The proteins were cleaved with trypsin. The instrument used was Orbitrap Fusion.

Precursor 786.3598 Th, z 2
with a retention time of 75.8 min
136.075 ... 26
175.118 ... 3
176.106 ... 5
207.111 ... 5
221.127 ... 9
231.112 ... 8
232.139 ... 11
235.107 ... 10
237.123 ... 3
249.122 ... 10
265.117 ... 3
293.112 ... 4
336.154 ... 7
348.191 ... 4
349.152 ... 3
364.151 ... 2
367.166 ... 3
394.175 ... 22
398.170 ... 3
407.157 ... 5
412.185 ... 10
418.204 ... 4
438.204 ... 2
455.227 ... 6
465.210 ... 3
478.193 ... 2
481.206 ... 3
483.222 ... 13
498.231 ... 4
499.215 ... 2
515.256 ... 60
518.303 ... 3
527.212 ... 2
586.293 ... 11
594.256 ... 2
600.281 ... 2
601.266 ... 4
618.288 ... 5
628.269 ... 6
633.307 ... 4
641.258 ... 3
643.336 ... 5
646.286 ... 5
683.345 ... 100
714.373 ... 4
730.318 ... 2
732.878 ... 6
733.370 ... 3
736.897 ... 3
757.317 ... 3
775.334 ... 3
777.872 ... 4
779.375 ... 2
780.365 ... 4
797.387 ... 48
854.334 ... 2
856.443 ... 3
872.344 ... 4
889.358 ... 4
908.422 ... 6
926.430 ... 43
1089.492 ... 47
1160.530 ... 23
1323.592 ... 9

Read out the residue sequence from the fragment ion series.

Precursor (2+) at m/z 786.3598: neutral mass 1570.705 Da.

With water plus a proton (19.018) as the starting point, the y ladder from the C-terminus reads:
y1 175.118: +156.100 = R
y2 232.139: +57.021 = G
y ion 418.204: +186.065 = a gap that could be W, or A + D, or E + G
y ion 515.256: +97.052 = P
y ion 586.293: +71.037 = A
y ion 683.345: +97.052 = P
y ion 797.387: +114.042 = N
y ion 926.430: +129.043 = E
y ion 1089.492: +163.062 = Y
y ion 1160.530: +71.038 = A
y ion 1323.592: +163.062 = Y
MH+ - last y ion: 248.12 = a gap that could be F + T

b series from the N-terminal end, starting value H+ (1.007):
b2 249.122: +248.115 = a gap that could be F + T
b3 412.185: +163.063 = Y
b4 483.222: +71.037 = A
b5 646.286: +163.064 = Y
b6 775.334: +129.048 = E

From these steps alone: <248.115>YAYENPAP<186.065>GR.

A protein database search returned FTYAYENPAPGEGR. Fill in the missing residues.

248.115 Da is FT, whose residues add up to 248.116.
186.065 Da is GE, whose residues add up to 186.064.
The whole peptide comes to 1570.705 Da, against 1570.705 measured.

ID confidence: confident, 99%
Ion assignments: 175.12 y1, 232.14 y2, 418.20 y4, 515.26 y5, 586.29 y6, 683.35 y7, 797.39 y8, 926.43 y9, 1089.49 y10, 1160.53 y11, 1323.59 y12, 249.12 b2, 412.19 b3, 483.22 b4, 646.29 b5, 775.33 b6, 498.23 y5-NH3, 779.38 y8-H2O, 780.37 y8-NH3, 908.42 y9-H2O, 231.11 b2-H2O, 394.18 b3-H2O, 465.21 b4-H2O, 628.27 b5-H2O, 757.32 b6-H2O, 872.34 b7-NH3, 221.13 a2, 455.23 a4, 618.29 a5, 207.11 int(YA-CO), 235.11 int(YA), 237.12 int(TY-CO), 265.12 int(TY), 293.11 int(YE), 336.15 int(TYA), 364.15 int(AYE), 398.17 int(YAY), 407.16 int(YEN), 478.19 int(AYEN), 499.22 int(TYAY), 527.21 int(YAYE), 136.08 immonium Y